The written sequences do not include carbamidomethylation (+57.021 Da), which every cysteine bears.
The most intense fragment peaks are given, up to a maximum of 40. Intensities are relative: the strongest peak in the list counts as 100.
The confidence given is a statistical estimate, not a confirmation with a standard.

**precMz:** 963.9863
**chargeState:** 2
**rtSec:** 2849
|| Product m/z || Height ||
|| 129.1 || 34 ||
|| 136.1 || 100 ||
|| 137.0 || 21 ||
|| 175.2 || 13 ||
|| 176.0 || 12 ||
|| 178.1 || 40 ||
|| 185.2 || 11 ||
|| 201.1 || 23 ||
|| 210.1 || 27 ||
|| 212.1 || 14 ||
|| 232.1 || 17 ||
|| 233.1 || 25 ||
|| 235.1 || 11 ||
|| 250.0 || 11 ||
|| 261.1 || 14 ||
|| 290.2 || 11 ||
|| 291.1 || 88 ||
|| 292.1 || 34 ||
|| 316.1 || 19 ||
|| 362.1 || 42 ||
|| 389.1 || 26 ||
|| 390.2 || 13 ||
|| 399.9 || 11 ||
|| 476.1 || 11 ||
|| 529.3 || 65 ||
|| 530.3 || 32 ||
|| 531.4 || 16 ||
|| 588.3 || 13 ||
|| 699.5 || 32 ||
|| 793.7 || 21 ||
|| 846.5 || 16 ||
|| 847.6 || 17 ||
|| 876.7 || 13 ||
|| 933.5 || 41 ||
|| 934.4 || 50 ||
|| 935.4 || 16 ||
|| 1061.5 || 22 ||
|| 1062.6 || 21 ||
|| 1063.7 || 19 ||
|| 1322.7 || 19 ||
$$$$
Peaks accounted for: {"175.2": "y1 +R", "232.1": "y2 +G", "529.3": "y5 +PSI", "699.5": "y7 +GL", "846.5": "y8 +F", "933.5": "y9 +S", "1061.5": "y10 +K", "291.1": "b2 +[Formyl]-VY", "362.1": "b3 +A", "136.1": "imm(Y)"}
First choice: [Formyl]-VYAEDPYKSFGLPSIGR (prob. 0.85)
Elemental formula: C89H131N21O27 | Calculated monoisotopic mass: 1925.9523 Da | Intensity explained: 42% | Bonds covered: 9 of 16 | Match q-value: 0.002 | Source protein: Propionyl-CoA carboxylase alpha chain, mitochondrial (Pcca, P14882) | Residues: 409-425 | Organism: Rattus norvegicus | Neutral mass: 1925.958 Da | Residues whose order the peaks leave open: V1-Y2, E4-Y7, G11-L12, P13-I15

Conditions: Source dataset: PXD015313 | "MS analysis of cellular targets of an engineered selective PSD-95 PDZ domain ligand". The sample was obtained from Rattus norvegicus. Sample conditions: strain: Sprague-Dawley; material: brain lysate pull-down; extract: streptavidin pull-down, in-gel tryptic digest. Proteins were proteolysed with trypsin. Fragment spectra were generated by HCD and measured on Orbitrap Fusion Lumos. Low-resolution MS/MS; allow 0.5 m/z on fragment masses.